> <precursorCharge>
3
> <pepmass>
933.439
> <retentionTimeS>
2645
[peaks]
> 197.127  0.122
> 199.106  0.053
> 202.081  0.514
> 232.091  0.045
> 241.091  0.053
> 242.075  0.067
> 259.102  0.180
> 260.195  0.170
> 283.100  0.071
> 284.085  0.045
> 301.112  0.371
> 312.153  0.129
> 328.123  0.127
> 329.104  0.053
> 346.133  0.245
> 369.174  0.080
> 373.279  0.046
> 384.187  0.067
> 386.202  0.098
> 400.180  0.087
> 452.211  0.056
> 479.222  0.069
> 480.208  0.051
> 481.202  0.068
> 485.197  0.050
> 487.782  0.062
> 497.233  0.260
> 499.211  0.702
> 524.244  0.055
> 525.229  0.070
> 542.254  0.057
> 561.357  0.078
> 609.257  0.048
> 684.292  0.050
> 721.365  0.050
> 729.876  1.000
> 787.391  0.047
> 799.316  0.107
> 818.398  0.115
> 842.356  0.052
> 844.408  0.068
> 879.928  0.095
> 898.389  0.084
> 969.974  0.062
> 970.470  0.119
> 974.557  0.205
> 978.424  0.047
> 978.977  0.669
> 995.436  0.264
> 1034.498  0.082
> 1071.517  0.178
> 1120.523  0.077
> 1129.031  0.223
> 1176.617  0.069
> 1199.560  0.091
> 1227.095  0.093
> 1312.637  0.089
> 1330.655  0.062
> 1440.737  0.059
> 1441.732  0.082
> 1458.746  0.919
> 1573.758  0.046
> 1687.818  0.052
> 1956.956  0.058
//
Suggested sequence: NSGSPVN(deam)GQPTANDPGQSDARGESTLLK
P(correct): 0.99
Mods: deamidation on N7
Bonds covered: 15 of 27
Order not shown by the fragments: N1-S2, P5-V6, G8-Q9, P10-T11, P15-Q17, S18-D19, A20-E23, S24-T25, L27-K28
What each peak is: internal PV 197.127; internal PT 199.106; b(2) 202.081; internal SGS 232.091; b(3)-H2O 241.091; b(3)-NH3 242.075; b(3) 259.102; y(2) 260.195; internal N(deam)GQ 301.112; internal PVN(deam) 312.153; b(4)-H2O 328.123; b(4)-NH3 329.104; b(4) 346.133; internal PVN(deam)G 369.174; y(3) 373.279; internal GQPT 384.187; internal VN(deam)GQ 400.180; internal PGQSD 485.197; y(9)^2 487.782; internal PVN(deam)GQ 497.233; internal PTAND 499.211; b(6)-H2O 524.244; b(6)-NH3 525.229; b(6) 542.254; y(5) 561.357; y(14)-NH3^2 721.365; y(14)^2 729.876; y(15)^2 787.391; b(9) 842.356; y(16)^2 844.408; y(17)^2 879.928; y(19)-H2O^2 969.974; y(19)-NH3^2 970.470; y(9) 974.557; y(19)^2 978.977; y(20)-NH3^2 1034.498; y(21)^2 1071.517; y(22)-NH3^2 1120.523; y(22)^2 1129.031; y(11) 1176.617; y(24)^2 1227.095; y(14)-H2O 1440.737; y(14)-NH3 1441.732; y(14) 1458.746; y(16) 1687.818; y(19) 1956.956

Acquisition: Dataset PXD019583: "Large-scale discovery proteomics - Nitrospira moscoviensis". Organism: Nitrospira moscoviensis. The sample: run type: fraction series; strain: M-1; genome: NZ_CP011801.1; material: cells; medium: NOB mineral salts medium with nitrite; setting: membrane bioreactor, steady state; extract: soluble protein fraction, high pH reversed-phase fractionated; fraction: high pH fraction 2. The proteins had been digested by trypsin. Instrument for these spectra: Q Exactive.